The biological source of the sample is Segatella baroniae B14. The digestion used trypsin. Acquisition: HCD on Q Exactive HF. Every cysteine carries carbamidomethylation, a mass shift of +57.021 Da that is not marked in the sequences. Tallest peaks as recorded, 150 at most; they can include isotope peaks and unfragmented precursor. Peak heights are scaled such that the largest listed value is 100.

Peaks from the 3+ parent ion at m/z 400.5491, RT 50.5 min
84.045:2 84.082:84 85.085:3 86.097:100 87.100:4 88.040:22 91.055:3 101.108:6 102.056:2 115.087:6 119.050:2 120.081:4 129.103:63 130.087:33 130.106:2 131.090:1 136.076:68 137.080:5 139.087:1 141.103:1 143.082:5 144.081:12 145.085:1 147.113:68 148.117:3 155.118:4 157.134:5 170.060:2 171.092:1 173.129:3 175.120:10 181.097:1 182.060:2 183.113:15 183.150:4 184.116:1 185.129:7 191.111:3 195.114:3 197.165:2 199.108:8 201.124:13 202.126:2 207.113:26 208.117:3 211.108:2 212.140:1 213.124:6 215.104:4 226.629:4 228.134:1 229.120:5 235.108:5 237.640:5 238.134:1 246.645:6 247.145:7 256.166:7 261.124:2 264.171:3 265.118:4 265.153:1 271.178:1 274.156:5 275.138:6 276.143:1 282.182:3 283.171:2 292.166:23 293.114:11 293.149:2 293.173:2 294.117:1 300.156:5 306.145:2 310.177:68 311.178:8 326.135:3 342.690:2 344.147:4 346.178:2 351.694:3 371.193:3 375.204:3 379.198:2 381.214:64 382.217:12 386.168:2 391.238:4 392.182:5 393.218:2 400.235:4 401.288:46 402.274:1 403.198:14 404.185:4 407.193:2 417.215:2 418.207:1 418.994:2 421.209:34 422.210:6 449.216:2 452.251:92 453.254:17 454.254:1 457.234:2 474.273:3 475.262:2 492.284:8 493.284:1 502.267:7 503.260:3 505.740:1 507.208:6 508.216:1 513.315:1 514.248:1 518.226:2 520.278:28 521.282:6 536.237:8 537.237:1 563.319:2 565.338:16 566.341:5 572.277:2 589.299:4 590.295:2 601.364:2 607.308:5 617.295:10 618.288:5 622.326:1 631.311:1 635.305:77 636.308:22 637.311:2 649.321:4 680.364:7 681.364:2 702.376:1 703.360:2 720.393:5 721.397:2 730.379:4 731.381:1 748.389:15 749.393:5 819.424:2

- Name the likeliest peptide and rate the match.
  {"KYEVDLAAYK": "99%"}

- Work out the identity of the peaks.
  y1+ 147.113
y2+ 310.177
y3+ 381.214
y3++ 191.111
y4+ 452.251
y4++ 226.629
y5+ 565.338
y5++ 283.171
y6+ 680.364
b2+ 292.166
b3+ 421.209
b3++ 211.108
b4+ 520.278
b5+ 635.305
b6+ 748.389
b7+ 819.424
y1-H2O+ 129.103
y1-NH3+ 130.087
y2-NH3+ 293.149
b2-H2O+ 274.156
b2-NH3+ 275.138
b3-H2O+ 403.198
b3-NH3+ 404.185
b4-H2O+ 502.267
b5-H2O+ 617.295
b6-H2O+ 730.379
a1+ 101.108
a2+ 264.171
a3+ 393.218
a4+ 492.284
a5+ 607.308
a6+ 720.393
internal-AA-CO 115.087
internal-AA 143.082
internal-LA-CO 157.134
internal-LA 185.129
internal-EV-CO 201.124
internal-AY-CO 207.113
internal-VD 215.104
internal-EV 229.120
internal-AY 235.108
internal-LAA 256.166
internal-YE-CO 265.118
internal-YE 293.114
internal-DLA 300.156
internal-AAY 306.145
internal-EVD-H2O 326.135
internal-EVD 344.147
internal-DLAA 371.193
internal-YEV 392.182
internal-YEVD 507.208
immonium E-H2O 84.045
immonium K-NH3 84.082
immonium L/I 86.097
immonium D 88.040
immonium E 102.056
immonium Y 136.076
immonium K-NH3 isotope 85.085
immonium L/I isotope 87.100
y1-H2O+ isotope 130.106
y1-NH3+ isotope 131.090
immonium Y isotope 137.080
y1+ isotope 148.117
internal-EV-CO isotope 202.126
internal-AY-CO isotope 208.117
b2-NH3+ isotope 276.143
internal-YE isotope 294.117
y2+ isotope 311.178
y3+ isotope 382.217
b3+ isotope 422.210
y4+ isotope 453.254
y4+ 2nd isotope 454.254
a4+ isotope 493.284
internal-YEVD isotope 508.216
b4+ isotope 521.282
y5+ isotope 566.341
b5+ isotope 636.308
b5+ 2nd isotope 637.311
y6+ isotope 681.364
a6+ isotope 721.397
b6-H2O+ isotope 731.381
b6+ isotope 749.393

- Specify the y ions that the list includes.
  y1, y2, y3, y4, y5 and y6.

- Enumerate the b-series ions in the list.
  b2, b3, b4, b5, b6 and b7.

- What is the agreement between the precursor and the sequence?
  Expected m/z 400.5484; deviation +1.7 ppm.

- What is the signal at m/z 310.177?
  The peak at m/z 310.177 is assigned to y2+, which represents the last 2 residues (YK), charge 1+.